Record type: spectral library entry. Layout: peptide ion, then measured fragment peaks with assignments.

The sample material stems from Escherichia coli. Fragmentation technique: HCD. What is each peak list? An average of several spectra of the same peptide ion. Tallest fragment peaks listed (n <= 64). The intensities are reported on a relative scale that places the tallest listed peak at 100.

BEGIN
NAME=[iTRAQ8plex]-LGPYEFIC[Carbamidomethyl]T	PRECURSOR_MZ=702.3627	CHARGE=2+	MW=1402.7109
101.072/17.0|102.056/31.1 y1-H2O|110.072/24.2|127.088/41.5
129.103/20.9|133.044/62.2 Imm-C(cam)|136.077/47.8 Imm-Y|139.088/26.3
141.095/16.7|141.102/14.7|143.100/20.1|145.101/30.1
147.109/25.6|149.117/18.5|159.093/28.2|160.088/13.9
163.099/16.2|163.112/15.7|166.087/17.3|166.103/34.4
171.077/39.1|175.120/23.2|199.109/27.0|201.184/82.5
203.185/27.8|205.192/26.0|218.049/17.8|219.195/71.3
221.196/24.1|223.203/25.6|224.141/15.2|226.156/14.8
227.105/56.2|227.140/100.0|247.130/13.9|252.135/21.4
253.081/39.5|255.088/37.0|255.135/52.1|257.095/16.8
259.095/90.9|262.087/24.8 y2-H2O|263.141/45.0|269.162/30.0
280.098/59.9 y2|305.211/50.3 cleaved tag|323.222/86.3|340.195/20.4
376.247/18.8|404.280/42.2|418.296/71.2 b1|451.317/34.1
475.319/95.2 b2|562.350/22.7|588.404/62.7|695.426/37.0
735.435/20.7 b4|800.487/44.5|864.478/79.6 b5|899.555/18.1
963.489/21.7|983.550/18.4 a6|1011.552/42.0 b6|1034.608/40.0
END
Confidence: 99%

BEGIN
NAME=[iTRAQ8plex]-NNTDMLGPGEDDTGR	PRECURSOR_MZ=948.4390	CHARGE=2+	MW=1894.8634
102.282/3.0|105.383/3.7|111.483/3.8|125.964/3.1
139.087/6.6|143.101/6.1|145.101/14.0|145.111/6.7
147.109/7.3|149.117/6.9|157.098/3.9|158.081/4.2
158.093/12.1 y1-NH3|162.095/4.1|163.098/18.3|165.118/7.9
166.102/18.7|175.119/26.1 y1|201.184/29.3|203.184/6.0
205.191/4.8|219.193/23.3|221.193/3.5|289.165/4.3
305.212/7.1 cleaved tag|316.029/3.8|316.160/5.2 y3-NH3|333.190/100.0 y3
419.255/43.8 b1|448.216/43.4 y4|533.297/15.3 b2|546.216/4.1 y5-NH3
563.243/6.4 y5|591.908/3.9|692.276/5.2 y6|697.610/4.3
732.350/7.6 b4-NH3|749.377/47.3 b4|750.371/6.4 b4 M+1|846.358/21.3 y8
880.409/22.0 b5|886.360/4.4 y9-NH3|903.383/43.9 y9|926.421/6.8
939.431/6.0 precursor-H2O^2|939.929/24.7 precursor-NH3^2|993.485/16.4 b6|1016.463/7.1 y10
1050.510/16.7 b7|1147.514/32.9 y11|1149.507/4.8|1262.545/5.6 y12
1263.510/7.1|1477.621/6.8 y14|1558.603/4.0|1574.634/5.7
1591.661/41.3|1754.744/4.6
END
Confidence: 99%

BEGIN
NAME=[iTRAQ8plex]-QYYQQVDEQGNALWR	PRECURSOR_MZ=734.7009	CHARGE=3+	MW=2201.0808
101.072/32.4 Imm-Q|102.056/10.1 Imm-E|110.072/20.8|129.066/9.8
130.066/20.6|136.076/100.0 Imm-Y|139.087/13.6|141.094/9.8
141.103/12.1|143.100/14.7|145.100/20.2|145.111/14.8
146.097/37.5|147.109/15.9|149.117/10.7|159.092/36.1 Imm-W
161.111/15.8|162.095/10.6|163.098/21.9|166.102/29.5
175.120/41.5 y1|187.090/12.7|201.184/41.2|203.184/13.6
205.191/18.7|219.194/42.3|221.194/12.5|223.202/12.5
230.134/9.8|240.098/11.1|245.078/9.2|259.094/10.5
259.182/45.7|287.177/36.7|292.129/10.4|305.211/25.3 cleaved tag
310.210/11.4|323.220/9.2|345.225/19.5|361.198/13.9 y2
420.239/16.0|433.269/62.5 b1|451.317/42.9|548.373/11.1
549.287/9.1|568.341/12.1 a2|590.344/9.4|596.334/42.0 b2
619.408/18.5|703.435/9.9|705.369/9.3|716.387/25.6 y6
731.406/9.1 a3|736.461/21.5|759.399/26.2 b3|774.466/15.5
844.449/17.1 y7|887.452/15.5 b4|973.492/15.4 y8|1015.518/17.3 b5
1088.520/31.3 y9|1163.630/11.2|1181.531/9.7|1182.554/9.8
END
Confidence: 99%

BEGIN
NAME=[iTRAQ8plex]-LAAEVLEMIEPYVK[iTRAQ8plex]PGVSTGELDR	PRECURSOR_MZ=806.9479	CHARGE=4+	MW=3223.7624
101.072/10.4|102.056/48.3 Imm-E|104.054/58.4 Imm-M|110.073/31.0
136.077/54.7 Imm-Y|139.088/12.2|143.101/18.8|145.101/17.8
145.111/12.5|147.110/19.0|149.118/11.4|155.083/11.3 PG internal
159.093/17.0|163.099/11.9|166.103/11.4|175.121/48.5 y1
201.089/12.1 AE internal|201.185/42.7|203.186/13.4|205.192/14.2
213.089/15.6|215.141/12.4 LE-CO internal|217.139/19.1|219.195/42.5
221.196/12.6|223.203/14.8|233.131/20.3 PY-CO internal|243.136/37.0 LE internal
259.094/17.0|261.126/21.3 PY internal|305.212/33.7 cleaved tag|323.222/12.7
345.212/12.5|394.747/32.8|418.298/35.6 b1|439.266/31.4
446.217/11.4|451.327/40.9|468.258/22.9|489.336/27.8 b2
503.775/11.0|508.341/18.9|560.374/35.3 b3|689.417/96.5 b4
696.406/13.1|731.919/16.4 y11^2|777.380/14.4 y7|781.455/10.5 y12^2
788.487/91.7 b5|792.500/19.1 PYVK[iTRAQ8plex] internal|800.956/12.1|868.424/11.4
891.445/13.7|900.500/17.1|901.576/28.2 b6|911.511/69.6 y14^2
967.026/13.1 y15-H2O^2|976.031/10.6 y15^2|1006.538/12.9|1030.521/100.0 y10
1032.545/23.2|1033.563/11.1|1161.655/23.5 b8|1517.807/11.3
END
Confidence: 99%

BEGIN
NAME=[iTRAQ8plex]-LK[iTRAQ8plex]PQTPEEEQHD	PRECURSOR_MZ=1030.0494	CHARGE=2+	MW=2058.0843
106.320/6.7|110.072/99.5 Imm-H|128.810/7.7|139.087/17.1
141.093/11.2|141.103/11.3|143.101/15.6|145.101/48.6
147.109/12.7|149.117/11.2|149.359/6.5|157.098/6.8
163.099/12.5|166.102/8.8|188.443/7.6|201.183/36.6
203.186/15.1|219.194/34.0|220.120/7.2|220.734/7.3
221.104/8.0|231.010/6.9|249.098/9.7|253.094/9.2 y2-H2O
271.105/100.0 y2|300.679/8.6|305.212/48.5 cleaved tag|381.152/28.5 y3-H2O
382.138/16.7 y3-NH3|388.285/13.0|399.166/8.3 y3|417.313/7.4
418.297/60.8 b1|569.360/7.1|613.253/10.4 PEEEQ internal|657.253/7.6 y5
660.587/8.1|701.942/7.6 b7^2|766.447/8.6 b8^2|778.550/9.1
822.606/12.9 a2|830.965/13.0 b9^2|850.597/99.6 b2|883.344/52.9 y7
895.001/13.3 b10^2|921.434/9.1|946.333/9.5|964.025/9.5
1031.659/8.0|1191.494/10.9 y10-H2O|1209.503/69.9 y10|1456.744/9.6
1570.772/10.2|1629.686/10.5|1754.848/10.3|1755.848/15.5
1776.323/11.5
END
Confidence: 99%